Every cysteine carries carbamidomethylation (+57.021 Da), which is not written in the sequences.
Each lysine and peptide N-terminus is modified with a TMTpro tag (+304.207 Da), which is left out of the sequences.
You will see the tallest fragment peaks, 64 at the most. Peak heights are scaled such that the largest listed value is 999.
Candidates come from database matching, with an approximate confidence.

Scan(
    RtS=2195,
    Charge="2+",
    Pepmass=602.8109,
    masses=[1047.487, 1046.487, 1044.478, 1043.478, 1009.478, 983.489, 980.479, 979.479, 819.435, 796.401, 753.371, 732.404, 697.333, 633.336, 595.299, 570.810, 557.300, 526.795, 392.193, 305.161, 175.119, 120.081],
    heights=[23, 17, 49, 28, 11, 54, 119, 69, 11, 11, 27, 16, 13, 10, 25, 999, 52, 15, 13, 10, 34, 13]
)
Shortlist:
1) M[Oxidation]GGMVSFR (strong)
Mods: oxidation on M1 | Formula: C45[13C]7H86N12[15N]2O14S2 | Monoisotopic mass: 1203.6065 Da | Organism: Mus musculus | Neutral mass: 1203.607 Da | Residues whose order the peaks leave open: G2-M4, S6-F7
Fragment matches:
imm. F	120.081
y1	175.119
y2-NH3	305.161
y3-NH3	392.193
precursor-CH4SO²⁺	570.810
b4-CH4SO	633.336
b4	697.333
b5-CH4SO	732.404
y7	753.371
b5	796.401
b6-CH4SO	819.435

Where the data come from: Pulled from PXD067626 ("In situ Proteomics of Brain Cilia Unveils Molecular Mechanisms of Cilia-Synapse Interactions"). Species of origin: Mus musculus. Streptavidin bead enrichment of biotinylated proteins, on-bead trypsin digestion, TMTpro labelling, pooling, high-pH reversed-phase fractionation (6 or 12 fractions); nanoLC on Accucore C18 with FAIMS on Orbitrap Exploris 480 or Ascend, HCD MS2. Experimental condition: extract: streptavidin-enriched biotinylated proteins; fraction: fraction 11. The enzyme used for digestion was trypsin. Fragmentation: HCD.